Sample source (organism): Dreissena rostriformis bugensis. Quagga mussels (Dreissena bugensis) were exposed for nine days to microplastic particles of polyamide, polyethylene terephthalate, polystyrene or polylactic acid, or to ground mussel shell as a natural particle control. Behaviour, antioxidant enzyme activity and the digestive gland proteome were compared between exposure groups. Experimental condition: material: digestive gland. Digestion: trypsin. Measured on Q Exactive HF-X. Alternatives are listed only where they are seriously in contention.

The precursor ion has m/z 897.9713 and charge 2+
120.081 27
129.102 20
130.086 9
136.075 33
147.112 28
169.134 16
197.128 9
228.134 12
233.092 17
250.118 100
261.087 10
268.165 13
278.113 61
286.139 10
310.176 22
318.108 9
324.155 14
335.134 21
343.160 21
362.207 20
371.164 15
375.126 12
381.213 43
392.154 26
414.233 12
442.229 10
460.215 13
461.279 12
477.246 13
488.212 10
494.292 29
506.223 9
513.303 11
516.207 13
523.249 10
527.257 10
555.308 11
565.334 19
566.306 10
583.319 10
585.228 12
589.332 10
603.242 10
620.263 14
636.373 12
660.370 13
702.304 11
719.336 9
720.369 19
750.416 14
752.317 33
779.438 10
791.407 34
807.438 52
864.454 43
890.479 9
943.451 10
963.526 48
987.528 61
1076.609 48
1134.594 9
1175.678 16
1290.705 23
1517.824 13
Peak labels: y1 at 147.11, y2 at 310.18, y3 at 381.21, y4 at 494.29, y5 at 565.33, y6 at 636.37, y7 at 750.42, y8 at 864.45, y9 at 963.53, y10 at 1076.61, y11 at 1175.68, y12 at 1290.71, y15 at 1517.82, b2 at 278.11, b3 at 335.13, b4 at 392.15, b6 at 620.26, b7 at 719.34, y1-18 at 129.10, y1-17 at 130.09, b2-17 at 261.09, b3-17 at 318.11, b4-17 at 375.13, b5-17 at 488.21, b6-17 at 603.24, b7-17 at 702.30, a2 at 250.12, internal GGL at 228.13, internal GLD at 286.14, internal GGLD at 343.16, internal NNAA at 371.16, imm(Y) at 136.08
Sequence: NYGGLDVLVNNAAIAYK
Reliability: 99%
Calculated mass: 1793.9312 Da
Intensity explained: 59%
Cleavages seen: 15 of 16